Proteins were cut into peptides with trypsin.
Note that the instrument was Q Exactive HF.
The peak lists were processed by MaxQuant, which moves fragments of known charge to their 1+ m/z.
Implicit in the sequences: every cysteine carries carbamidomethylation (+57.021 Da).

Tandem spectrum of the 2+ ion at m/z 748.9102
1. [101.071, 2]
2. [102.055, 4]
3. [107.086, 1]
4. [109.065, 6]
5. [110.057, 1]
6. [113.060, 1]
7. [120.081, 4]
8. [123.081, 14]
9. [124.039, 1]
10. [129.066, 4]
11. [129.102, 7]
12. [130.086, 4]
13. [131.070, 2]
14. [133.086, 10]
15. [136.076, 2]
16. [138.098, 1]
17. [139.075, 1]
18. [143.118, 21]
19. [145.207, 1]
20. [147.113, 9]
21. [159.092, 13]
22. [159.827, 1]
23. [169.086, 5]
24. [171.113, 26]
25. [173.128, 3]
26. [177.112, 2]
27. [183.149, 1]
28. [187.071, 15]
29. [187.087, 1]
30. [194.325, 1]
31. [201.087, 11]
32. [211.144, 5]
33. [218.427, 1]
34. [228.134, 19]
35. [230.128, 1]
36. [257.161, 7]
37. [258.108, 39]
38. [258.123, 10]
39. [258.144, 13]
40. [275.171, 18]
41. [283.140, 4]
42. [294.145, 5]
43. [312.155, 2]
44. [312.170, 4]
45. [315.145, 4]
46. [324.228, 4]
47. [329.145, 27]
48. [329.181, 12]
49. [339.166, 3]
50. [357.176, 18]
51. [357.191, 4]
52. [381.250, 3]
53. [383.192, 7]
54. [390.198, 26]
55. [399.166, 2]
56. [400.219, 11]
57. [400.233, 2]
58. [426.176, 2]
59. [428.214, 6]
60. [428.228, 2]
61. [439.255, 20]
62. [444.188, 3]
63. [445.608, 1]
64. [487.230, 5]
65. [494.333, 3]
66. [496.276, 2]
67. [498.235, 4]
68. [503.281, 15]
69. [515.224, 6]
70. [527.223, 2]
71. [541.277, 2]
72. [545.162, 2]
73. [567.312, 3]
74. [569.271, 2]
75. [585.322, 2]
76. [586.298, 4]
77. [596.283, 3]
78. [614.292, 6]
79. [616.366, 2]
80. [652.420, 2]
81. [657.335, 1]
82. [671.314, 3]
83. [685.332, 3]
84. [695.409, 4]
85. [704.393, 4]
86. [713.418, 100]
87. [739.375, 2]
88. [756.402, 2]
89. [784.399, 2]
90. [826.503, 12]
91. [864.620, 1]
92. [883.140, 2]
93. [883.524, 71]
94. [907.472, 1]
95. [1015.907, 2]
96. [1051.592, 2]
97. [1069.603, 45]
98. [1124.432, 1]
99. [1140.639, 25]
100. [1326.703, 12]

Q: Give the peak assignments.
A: Imm-Q at 101.071 | Imm-E at 102.055 | int. AG at 129.066 | y1-18 at 129.102 | y1-17 at 130.086 | a2 at 143.118 | y1 at 147.113 | Imm-W at 159.092 | b2 at 171.113 | int. LP-28 at 183.149 | int. GE at 187.071 | int. EA at 201.087 | int. LP at 211.144 | b3 at 228.134 | int. AW-28 at 230.128 | y2-18 at 257.161 | int. AGE at 258.108 | int. AW at 258.123 | y2-17 at 258.144 | y2 at 275.171 | int. AWG at 315.145 | int. LPL at 324.228 | int. AGEA at 329.145 | a4 at 329.181 | b4-18 at 339.166 | b4 at 357.176 | int. WGL at 357.191 | int. GLPL at 381.250 | y3 at 390.198 | a5 at 400.219 | b5 at 428.214 | int. AWGL at 428.228 | int. PLID at 439.255 | int. GEAW at 444.188 | y4 at 503.281 | int. PLIDQ at 567.312 | a6 at 586.298 | b6-18 at 596.283 | b6 at 614.292 | y5 at 616.366 | b7 at 671.314 | y6-18 at 695.409 | y6 at 713.418 | a8 at 756.402 | b8 at 784.399 | y7 at 826.503 | y8 at 883.524 | y9-18 at 1051.592 | y9 at 1069.603 | y10 at 1140.639 | y12 at 1326.703

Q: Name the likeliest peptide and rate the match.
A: VAGEAWGLPLIDQK
Est. probability: 99%
Runners-up: none

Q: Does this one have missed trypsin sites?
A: No.

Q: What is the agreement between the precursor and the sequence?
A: Taking 748.9090 as the calculated m/z, the error equals +1.6 ppm.